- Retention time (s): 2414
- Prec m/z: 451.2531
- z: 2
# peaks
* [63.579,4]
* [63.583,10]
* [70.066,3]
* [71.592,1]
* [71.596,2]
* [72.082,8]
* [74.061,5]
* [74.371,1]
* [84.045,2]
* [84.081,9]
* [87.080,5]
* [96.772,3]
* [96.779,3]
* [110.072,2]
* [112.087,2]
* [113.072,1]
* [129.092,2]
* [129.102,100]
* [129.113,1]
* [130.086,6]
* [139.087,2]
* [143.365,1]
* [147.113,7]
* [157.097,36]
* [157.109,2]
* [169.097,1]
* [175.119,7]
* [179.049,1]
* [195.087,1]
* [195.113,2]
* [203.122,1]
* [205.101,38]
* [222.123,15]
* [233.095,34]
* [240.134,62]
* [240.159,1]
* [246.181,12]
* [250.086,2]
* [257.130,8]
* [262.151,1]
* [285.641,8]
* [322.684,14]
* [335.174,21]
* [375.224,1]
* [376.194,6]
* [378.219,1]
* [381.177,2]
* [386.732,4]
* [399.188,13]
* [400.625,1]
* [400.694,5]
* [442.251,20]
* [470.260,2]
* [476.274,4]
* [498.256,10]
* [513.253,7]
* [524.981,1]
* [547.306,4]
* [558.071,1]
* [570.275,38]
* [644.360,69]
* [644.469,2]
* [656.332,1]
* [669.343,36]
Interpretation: EKPATEVK [99%]
Precursor mass error: +0.0 ppm
Share of listed intensity explained: 53%
Bond coverage: 7 of 7
Observed mass: 900.492 Da
Stretches of unproven order: none
Fragment matches: 70.066 (imm P), 72.082 (imm V), 74.061 (imm T), 84.045 (imm E-H2O), 84.081 (imm K-NH3), 129.102 (y1-H2O), 130.086 (y1-NH3), 147.113 (y1), 240.134 (b2-H2O), 246.181 (y2), 322.684 (y6 2+), 375.224 (y3), 378.219 (y7-NH3 2+), 386.732 (y7 2+), 399.188 (internal PATE), 442.251 (precursor-H2O 2+), 476.274 (y4), 498.256 (internal PATEV), 547.306 (y5), 644.360 (y6)

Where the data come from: Sample details: organism: Synechococcus; treatment: cyanophage infection. The proteins underwent trypsin digestion. Spectra were recorded on Q Exactive using HCD fragmentation.